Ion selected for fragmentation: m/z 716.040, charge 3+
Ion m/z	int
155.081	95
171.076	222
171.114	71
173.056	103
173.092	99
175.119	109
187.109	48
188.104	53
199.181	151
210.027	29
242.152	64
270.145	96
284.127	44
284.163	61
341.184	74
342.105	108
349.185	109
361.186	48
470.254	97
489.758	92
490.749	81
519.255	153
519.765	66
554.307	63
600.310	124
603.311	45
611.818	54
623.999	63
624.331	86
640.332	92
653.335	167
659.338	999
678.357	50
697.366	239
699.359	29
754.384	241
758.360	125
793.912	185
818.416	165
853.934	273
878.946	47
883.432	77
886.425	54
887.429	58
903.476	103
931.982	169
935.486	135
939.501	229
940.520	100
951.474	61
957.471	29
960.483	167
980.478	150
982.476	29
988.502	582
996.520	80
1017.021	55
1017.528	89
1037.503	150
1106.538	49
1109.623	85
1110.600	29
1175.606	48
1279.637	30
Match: GLP[+15.9949]GVAGRP[+15.9949]GAKGP[+15.9949]EGPP[+15.9949]GPTGR (unlikely)
Fragment assignments: y21+++ at 659.338; y21++ at 988.502; y18++ at 853.934; y8 at 754.384; y7 at 697.366; y20++ at 931.982; y17++ at 818.416; y6 at 600.310; y7++ at 349.185; y1 at 175.119; y19++ at 903.476; internal P[+15.9949]GV at 270.145; y9 at 883.432; b4 at 341.184; b2 at 171.114; internal P[+15.9949]GVAGR at 554.307; b3 at 284.163; internal EGP at 284.127

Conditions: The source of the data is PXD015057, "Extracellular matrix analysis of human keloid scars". Sample species: Homo sapiens. Sample details: material: dermis (de-epithelialized skin); extract: 0.5 M sodium chloride (loosely bound ECM fraction). The proteins were cleaved with trypsin. Instrument for these spectra: Q Exactive.